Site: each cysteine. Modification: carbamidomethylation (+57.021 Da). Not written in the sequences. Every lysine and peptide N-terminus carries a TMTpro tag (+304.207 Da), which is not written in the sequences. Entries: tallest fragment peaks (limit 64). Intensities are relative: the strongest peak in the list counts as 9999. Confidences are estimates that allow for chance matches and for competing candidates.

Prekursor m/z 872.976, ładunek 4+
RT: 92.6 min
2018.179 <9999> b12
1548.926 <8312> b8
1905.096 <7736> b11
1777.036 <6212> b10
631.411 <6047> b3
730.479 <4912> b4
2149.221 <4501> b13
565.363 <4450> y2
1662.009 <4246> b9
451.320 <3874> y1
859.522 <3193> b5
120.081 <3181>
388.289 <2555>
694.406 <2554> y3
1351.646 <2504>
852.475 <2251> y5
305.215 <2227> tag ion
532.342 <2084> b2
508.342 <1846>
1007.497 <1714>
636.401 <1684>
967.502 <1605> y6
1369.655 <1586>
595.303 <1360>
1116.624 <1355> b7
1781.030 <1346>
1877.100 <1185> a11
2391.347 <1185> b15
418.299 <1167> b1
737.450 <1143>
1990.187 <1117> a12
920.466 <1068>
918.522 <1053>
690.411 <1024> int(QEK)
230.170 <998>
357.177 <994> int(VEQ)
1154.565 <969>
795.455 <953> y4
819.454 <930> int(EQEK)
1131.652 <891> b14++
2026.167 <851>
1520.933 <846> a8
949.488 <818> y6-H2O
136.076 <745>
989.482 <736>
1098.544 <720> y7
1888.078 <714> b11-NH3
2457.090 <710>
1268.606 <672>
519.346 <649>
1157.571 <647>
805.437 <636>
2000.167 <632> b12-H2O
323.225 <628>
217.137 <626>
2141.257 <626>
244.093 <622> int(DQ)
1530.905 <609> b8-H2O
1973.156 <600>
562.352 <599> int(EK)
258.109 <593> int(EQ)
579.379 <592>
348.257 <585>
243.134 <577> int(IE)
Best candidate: LNVVEQEKIDQLMIEMDGTENK
Confidence in the match: very high
Modified residues: only the fixed ones
Molecular formula: C132[13C]21H257N31[15N]6O49S2
Calculated mass: 3487.8724 Da
Matched intensity: 74%
Bond coverage: 20 of 21
Measured neutral mass: 3487.875 Da

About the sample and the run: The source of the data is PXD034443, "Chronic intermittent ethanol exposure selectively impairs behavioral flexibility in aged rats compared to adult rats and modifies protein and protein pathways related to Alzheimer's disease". The sample material stems from Rattus norvegicus. Conditions of this sample: material: hippocampus; time: aged (70 weeks old at start); tmt mix: ethanol gavage and water gavage rats; fraction: 1. Proteolysis was carried out with trypsin. Spectra from Q Exactive HF.